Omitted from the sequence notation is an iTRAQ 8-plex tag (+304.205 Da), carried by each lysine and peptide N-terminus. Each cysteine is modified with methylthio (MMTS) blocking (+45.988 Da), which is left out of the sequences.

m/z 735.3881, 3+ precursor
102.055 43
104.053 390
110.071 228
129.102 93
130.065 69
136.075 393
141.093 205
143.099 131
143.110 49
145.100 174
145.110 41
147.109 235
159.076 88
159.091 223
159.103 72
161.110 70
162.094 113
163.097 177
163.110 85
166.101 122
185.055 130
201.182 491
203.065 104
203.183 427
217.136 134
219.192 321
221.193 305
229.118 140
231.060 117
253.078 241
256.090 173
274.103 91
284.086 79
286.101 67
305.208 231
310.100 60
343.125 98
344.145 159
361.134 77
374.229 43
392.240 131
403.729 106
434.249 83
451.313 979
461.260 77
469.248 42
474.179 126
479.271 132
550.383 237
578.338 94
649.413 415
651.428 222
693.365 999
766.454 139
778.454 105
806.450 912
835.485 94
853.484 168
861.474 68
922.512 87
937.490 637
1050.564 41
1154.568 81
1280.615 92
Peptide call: SSVDLMIDDASDTVK (confidence 0.99)
PTMs: only the fixed ones; Formula: C79[13C]14H158N22[15N]2O34S; Precursor error: -3.6 ppm; Intensity explained: 52%; From protein: Fibropellin-1 (EGF1, A0A0V1ED27); Protein positions: 1622-1636; Protein's organism: Trichinella pseudospiralis; Observed mass: 2203.142 Da
Interpreted peaks: 451.313 y1 | 550.383 y2 | 651.428 y3 | 766.454 y4 | 853.484 y5 | 1154.568 y8 | 392.240 b1 | 479.271 b2 | 578.338 b3 | 693.365 b4 | 806.450 b5 | 937.490 b6 | 1050.564 b7 | 1280.615 b9 | 461.260 b2-18 | 778.454 a5 | 159.076 internal AS | 185.055 internal SD-18 | 203.065 internal SD | 229.118 internal DL | 231.060 internal DD | 256.090 internal DAS-18 | 274.103 internal DAS | 104.053 imm(M) | 305.208 whole tag

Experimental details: Biological source: Trichinella pseudospiralis. Recorded for this sample: material: excretory-secretory products of muscle larvae; time: muscle larva stage; isolates mixed: USA, Australia, Russia (2 channels each). Protease used: trypsin. The measurements were made on Q Exactive.